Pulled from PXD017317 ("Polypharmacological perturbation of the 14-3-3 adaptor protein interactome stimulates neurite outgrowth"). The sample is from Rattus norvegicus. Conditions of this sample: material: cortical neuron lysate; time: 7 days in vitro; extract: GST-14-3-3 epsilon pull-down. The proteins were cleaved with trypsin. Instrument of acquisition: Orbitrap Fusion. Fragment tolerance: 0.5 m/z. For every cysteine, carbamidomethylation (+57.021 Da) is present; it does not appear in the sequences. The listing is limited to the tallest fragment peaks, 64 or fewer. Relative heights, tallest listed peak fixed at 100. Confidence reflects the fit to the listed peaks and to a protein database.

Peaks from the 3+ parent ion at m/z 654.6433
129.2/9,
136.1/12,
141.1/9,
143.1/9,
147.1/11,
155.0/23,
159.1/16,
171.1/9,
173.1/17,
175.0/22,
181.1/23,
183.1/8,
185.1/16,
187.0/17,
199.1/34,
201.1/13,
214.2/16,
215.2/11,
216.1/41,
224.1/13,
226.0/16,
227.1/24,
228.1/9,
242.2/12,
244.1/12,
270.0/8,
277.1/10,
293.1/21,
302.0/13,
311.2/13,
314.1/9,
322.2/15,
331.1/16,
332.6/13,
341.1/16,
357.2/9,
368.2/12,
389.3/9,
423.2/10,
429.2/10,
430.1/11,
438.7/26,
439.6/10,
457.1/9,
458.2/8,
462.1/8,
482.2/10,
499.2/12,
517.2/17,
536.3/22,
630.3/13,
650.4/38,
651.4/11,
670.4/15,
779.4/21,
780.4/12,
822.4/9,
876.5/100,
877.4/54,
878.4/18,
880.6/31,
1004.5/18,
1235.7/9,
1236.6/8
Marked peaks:
- 175.0: y1
- 322.2: y2
- 423.2: y3
- 536.3: y4
- 650.4: y5
- 779.4: y6
- 876.5: y7
- 438.7: y7^2
- 1004.5: y9
- 1235.7: y12
- 216.1: b2
- 331.1: b3
- 517.2: b5
- 630.3: b6
- 199.1: b2-NH3
- 314.1: b3-NH3
- 499.2: b11-H2O^2 or b5-H2O
- 651.4: y5 isotope
- 780.4: y6 isotope
- 877.4: y7 isotope
- 1236.6: y12 isotope
Top candidate: SQDADLPGSSGAPENLTFR
Estimated confidence: firm
Mods: none
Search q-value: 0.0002
Measured neutral mass: 1960.908 Da